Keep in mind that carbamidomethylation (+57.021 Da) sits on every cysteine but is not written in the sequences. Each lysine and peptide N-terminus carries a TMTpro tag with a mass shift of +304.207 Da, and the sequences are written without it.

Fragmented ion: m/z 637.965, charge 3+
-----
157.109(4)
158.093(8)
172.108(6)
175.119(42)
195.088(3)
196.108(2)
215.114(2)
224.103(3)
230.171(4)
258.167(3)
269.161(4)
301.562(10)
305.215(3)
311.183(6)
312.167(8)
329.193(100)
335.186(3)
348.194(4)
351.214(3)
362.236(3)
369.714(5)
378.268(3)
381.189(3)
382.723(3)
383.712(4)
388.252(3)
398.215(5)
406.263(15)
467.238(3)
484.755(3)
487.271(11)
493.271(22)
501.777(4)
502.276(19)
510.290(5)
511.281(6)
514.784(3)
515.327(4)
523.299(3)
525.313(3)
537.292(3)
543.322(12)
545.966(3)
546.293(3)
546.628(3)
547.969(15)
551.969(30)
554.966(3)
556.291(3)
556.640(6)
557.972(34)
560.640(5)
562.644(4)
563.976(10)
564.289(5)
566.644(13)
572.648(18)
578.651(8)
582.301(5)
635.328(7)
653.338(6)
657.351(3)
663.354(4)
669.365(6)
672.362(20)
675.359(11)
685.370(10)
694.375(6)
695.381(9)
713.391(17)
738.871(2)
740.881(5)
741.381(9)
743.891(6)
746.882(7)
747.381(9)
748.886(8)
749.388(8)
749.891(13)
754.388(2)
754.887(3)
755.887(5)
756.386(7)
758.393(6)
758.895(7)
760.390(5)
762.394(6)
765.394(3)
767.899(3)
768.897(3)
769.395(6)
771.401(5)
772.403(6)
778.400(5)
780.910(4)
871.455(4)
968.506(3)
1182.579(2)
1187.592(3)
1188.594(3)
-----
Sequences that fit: {"THTS[Phospho]PPRAPSS[Phospho]PGR": "moderate, 75%", "THT[Phospho]SPPRAPSS[Phospho]PGR": "very low, 20%"}
Positional isomers that this scan does not fully resolve.
Protein: Hepatic and glial cell adhesion molecule (Hepacam, Q640R3)
Species: Mus musculus
Neutral mass: 1910.873 Da
Fragment matches (best match): 175.119 y1 | 329.193 y3 | 406.263 b1 | 543.322 b2 | 157.109 y1-H2O | 158.093 y1-NH3 | 215.114 y2-NH3 | 311.183 y3-H2O | 312.167 y3-NH3 | 398.215 y4-H3PO4 | 582.301 y6-H3PO4 | 653.338 y7-H3PO4 | 502.276 y10-H3PO4++ | 525.313 b2-H2O | 713.391 b4-H3PO4 | 378.268 a1 | 515.327 a2 | 351.214 int PPR | 305.215 whole tag

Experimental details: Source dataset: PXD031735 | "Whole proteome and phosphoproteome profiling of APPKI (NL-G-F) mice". Sampled organism(s): Mus musculus. Sample conditions: material: brain. Cleavage enzyme: trypsin. Run on Q Exactive HF, fragmented with HCD.